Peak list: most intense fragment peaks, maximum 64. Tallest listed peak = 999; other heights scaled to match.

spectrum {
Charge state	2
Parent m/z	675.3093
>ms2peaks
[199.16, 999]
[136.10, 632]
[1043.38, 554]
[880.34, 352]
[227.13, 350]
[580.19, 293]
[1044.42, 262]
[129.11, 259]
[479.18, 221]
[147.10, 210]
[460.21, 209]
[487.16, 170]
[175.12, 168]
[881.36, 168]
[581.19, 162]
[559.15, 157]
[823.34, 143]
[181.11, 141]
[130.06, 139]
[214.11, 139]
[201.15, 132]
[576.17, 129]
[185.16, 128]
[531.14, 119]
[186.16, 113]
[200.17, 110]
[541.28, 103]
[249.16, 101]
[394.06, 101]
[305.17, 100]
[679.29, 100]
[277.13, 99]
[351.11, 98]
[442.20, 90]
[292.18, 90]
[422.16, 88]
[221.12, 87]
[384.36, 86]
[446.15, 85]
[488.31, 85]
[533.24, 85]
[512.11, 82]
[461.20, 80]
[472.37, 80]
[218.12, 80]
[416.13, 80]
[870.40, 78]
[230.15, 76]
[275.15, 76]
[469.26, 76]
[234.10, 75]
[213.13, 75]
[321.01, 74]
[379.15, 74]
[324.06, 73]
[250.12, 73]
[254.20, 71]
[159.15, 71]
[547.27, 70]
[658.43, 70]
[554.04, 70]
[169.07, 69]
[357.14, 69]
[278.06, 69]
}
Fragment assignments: 147.10 is y(1), 250.12 is y(2), 351.11 is y(3), 422.16 is y(4), 479.18 is y(5), 580.19 is y(6), 679.29 is y(7), 823.34 is y(9), 880.34 is y(10), 227.13 is b(2), 129.11 is y(1)-H2O, 199.16 is a(2), 442.20 is a(3), 881.36 is y(10) iso1
ID: IIY[Phospho]GGSVTGATCK 0.98
PTMs: phosphorylation on Y3; Elemental formula: C55H93N14O21PS; Share of listed intensity explained: 36%; Bonds covered: 10 of 12; Source protein: Triosephosphate isomerase (Tpi1, P17751); Residues: 207-219; Order taken from the database: G5-S6

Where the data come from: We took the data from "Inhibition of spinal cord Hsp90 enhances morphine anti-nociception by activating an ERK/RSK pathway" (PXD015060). The sample was taken from Mus musculus. Conditions of this sample: material: spinal cord lysate; extract: SDS-PAGE gel slice, in-gel trypsin digest. Analysis was carried out on Orbitrap Fusion Lumos. Low-resolution MS/MS; allow 0.5 m/z on fragment masses.